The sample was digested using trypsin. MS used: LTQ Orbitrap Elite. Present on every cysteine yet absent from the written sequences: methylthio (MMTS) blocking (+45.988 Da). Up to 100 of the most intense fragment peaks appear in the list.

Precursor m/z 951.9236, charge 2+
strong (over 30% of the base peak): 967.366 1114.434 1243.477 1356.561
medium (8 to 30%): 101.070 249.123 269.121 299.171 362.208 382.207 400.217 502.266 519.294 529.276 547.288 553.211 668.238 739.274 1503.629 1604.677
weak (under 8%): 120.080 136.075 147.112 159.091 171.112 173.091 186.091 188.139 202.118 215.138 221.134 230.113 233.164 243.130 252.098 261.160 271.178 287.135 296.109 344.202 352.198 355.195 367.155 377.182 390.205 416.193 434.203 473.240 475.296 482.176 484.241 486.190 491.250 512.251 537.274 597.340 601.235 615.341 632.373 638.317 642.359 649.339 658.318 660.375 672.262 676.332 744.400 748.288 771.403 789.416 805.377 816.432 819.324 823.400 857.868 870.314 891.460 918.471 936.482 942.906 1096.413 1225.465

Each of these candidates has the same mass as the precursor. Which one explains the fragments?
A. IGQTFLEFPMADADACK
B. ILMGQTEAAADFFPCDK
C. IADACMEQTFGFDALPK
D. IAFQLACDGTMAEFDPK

Selected: A, IGQTFLEFPMADADACK. Count the b and y ions that match: 20 for A, 1 for B, 1 for C and 1 for D.

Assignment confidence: 0.99
Peak identities:
immonium Q: 101.070
immonium F: 120.080
y(1): 147.112
b(2): 171.112
internal QT-CO: 202.118
internal QT: 230.113
internal FL-CO: 233.164
internal TF: 249.123
internal FL: 261.160
a(3): 271.178
internal GQT: 287.135
y(2): 296.109
b(3): 299.171
internal TFL: 362.208
internal QTF: 377.182
b(4)-H2O: 382.207
internal FLE: 390.205
b(4): 400.217
internal GQTF: 434.203
y(4): 482.176
internal TFLE: 491.250
a(5): 519.294
b(5)-H2O: 529.276
b(5): 547.288
y(5): 553.211
a(6): 632.373
b(6)-H2O: 642.359
b(6): 660.375
y(6): 668.238
y(7): 739.274
b(7)-H2O: 771.403
b(7): 789.416
y(15)-H2O²⁺: 857.868
y(8): 870.314
b(8)-H2O: 918.471
b(8): 936.482
y(9): 967.366
y(10): 1114.434
y(11)-H2O: 1225.465
y(11): 1243.477
y(12): 1356.561
y(13): 1503.629
y(14): 1604.677